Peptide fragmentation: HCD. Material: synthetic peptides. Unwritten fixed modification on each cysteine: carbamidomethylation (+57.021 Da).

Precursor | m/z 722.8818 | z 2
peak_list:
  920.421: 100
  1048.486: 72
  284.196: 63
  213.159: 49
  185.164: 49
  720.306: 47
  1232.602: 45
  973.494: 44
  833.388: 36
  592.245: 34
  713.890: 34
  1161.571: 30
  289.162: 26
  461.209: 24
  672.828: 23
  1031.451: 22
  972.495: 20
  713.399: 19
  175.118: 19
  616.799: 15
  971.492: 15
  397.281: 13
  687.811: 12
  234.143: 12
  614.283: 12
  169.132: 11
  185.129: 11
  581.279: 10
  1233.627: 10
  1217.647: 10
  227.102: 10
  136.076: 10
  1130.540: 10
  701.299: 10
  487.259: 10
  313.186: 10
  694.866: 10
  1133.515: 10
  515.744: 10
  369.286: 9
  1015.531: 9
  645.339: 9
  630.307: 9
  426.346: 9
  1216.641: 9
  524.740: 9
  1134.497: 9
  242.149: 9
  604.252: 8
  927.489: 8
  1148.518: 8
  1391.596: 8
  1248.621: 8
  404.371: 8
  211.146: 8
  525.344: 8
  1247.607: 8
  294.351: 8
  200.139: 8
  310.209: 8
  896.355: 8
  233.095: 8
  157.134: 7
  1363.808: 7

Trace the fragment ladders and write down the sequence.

The precursor has m/z 722.8818 and charge 2+, which gives a neutral mass of 1443.749 Da.

y ladder as read from the C-terminus, with water plus a proton (19.018) as the base:
y1 175.118: +156.100 = R
y2 289.162: +114.044 = N
y4 461.209: +172.047 = a gap (could be D + G, in either order)
y5 592.245: +131.036 = M
y6 720.306: +128.061 = Q
y7 833.388: +113.082 = L/I
y8 920.421: +87.033 = S
y9 1048.486: +128.065 = Q
y10 1161.571: +113.085 = L/I
y11 1232.602: +71.031 = A
Between the last y ion and the whole peptide (MH+): 212.15 = a gap (could be L/I + V, in either order)

b series read N-terminus first; origin at a proton (1.007):
b2 213.159: +212.152 = a gap (could be L/I + V, in either order)
b3 284.196: +71.037 = A
b4 397.281: +113.085 = L/I
b5 525.344: +128.063 = Q

Combined: (212.152 Da)ALQSLQM(172.047 Da)NR. These steps give only the mass of each gap. L = Leu or Ile.

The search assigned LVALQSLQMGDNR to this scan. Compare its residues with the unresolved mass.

Gap 212.152 -> LV (212.152)
Gap 172.047 -> GD (172.048)
Total: 1443.750 Da calculated, 1443.749 Da from the precursor.

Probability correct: 99%
Peak annotations:
  175.118 y1
  289.162 y2
  461.209 y4
  592.245 y5
  720.306 y6
  833.388 y7
  920.421 y8
  1048.486 y9
  524.740 y9²⁺
  1161.571 y10
  581.279 y10²⁺
  1232.602 y11
  616.799 y11²⁺
  213.159 b2
  284.196 b3
  397.281 b4
  525.344 b5
  1031.451 y9-NH3
  515.744 y9-H2O²⁺
  185.164 a2
  369.286 a4
  713.890 precursor-H2O²⁺
  157.134 int. AL-CO
  185.129 int. AL
  242.149 int. LQ
  313.186 int. ALQ